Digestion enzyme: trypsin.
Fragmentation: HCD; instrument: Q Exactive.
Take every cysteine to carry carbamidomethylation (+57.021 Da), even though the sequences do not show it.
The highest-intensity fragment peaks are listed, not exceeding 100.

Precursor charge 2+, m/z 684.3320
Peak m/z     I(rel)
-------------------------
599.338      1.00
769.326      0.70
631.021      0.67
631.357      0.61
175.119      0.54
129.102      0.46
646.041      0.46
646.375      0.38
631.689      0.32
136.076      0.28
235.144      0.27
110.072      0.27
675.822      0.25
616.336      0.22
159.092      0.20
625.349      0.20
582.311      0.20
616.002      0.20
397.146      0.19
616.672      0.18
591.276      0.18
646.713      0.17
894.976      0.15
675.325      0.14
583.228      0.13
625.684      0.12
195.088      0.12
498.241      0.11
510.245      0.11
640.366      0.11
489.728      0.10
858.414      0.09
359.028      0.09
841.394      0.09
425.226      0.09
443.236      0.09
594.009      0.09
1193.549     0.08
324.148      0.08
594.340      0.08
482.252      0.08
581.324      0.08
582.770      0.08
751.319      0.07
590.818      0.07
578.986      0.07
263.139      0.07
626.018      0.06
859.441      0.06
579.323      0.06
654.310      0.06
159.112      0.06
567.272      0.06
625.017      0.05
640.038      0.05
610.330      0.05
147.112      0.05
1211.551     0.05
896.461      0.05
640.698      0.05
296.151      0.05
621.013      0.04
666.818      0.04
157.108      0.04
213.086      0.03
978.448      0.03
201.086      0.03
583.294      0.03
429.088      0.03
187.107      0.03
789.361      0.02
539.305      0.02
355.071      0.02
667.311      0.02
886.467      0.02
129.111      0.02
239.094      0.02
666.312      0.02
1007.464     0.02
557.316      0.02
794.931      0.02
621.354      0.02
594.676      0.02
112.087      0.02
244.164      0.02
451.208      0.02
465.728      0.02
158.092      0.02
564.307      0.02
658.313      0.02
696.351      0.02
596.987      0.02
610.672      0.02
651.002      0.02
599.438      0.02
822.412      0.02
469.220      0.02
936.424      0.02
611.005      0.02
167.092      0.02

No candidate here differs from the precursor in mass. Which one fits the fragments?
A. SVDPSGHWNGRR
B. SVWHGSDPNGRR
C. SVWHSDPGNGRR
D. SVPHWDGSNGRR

Best fit: B

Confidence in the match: 0.99
Assignments:
175.119 → y1
599.338 → y5
858.414 → y8
498.241 → y9^2+
591.276 → y10^2+
187.107 → b2
510.245 → b4
567.272 → b5
769.326 → b7
1193.549 → b11
157.108 → y1-H2O
158.092 → y1-NH3
582.311 → y5-NH3
696.351 → y6-H2O
841.394 → y8-NH3
978.448 → y9-NH3
489.728 → y9-NH3^2+
582.770 → y10-NH3^2+
751.319 → b7-H2O
159.112 → a2
482.252 → a4
675.325 → precursor-H2O^2+
675.822 → precursor-NH3^2+
397.146 → internal HGSD
425.226 → internal PNGR
110.072 → imm H
112.087 → imm R-NH3
159.092 → imm W